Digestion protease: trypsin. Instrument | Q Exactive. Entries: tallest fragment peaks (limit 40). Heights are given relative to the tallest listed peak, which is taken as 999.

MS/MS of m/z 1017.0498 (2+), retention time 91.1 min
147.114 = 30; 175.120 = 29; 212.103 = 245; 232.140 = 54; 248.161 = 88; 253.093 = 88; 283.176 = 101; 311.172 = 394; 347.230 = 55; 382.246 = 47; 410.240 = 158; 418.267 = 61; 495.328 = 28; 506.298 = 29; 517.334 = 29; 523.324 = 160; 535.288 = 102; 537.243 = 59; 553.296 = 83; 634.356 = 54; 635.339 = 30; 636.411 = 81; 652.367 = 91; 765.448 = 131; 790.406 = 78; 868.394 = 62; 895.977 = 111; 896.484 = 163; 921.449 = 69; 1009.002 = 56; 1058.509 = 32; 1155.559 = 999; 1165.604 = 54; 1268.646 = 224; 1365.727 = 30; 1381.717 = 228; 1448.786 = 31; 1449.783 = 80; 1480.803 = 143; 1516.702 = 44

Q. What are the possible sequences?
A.
  ELPNVVLLPHMGSATIEGR (confidence 99%)

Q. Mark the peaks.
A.
175.120: y1
232.140: y2
790.406: y8
921.449: y9
1058.509: y10
1155.559: y11
1268.646: y12
1381.717: y13
1480.803: y14
895.977: y17^2+
553.296: b5
652.367: b6
765.448: b7
535.288: b5-H2O
634.356: b6-H2O
635.339: b6-NH3
212.103: int. PN
311.172: int. PNV
410.240: int. PNVV
523.324: int. PNVVL
636.411: int. PNVVLL
896.484: y17^2+ iso1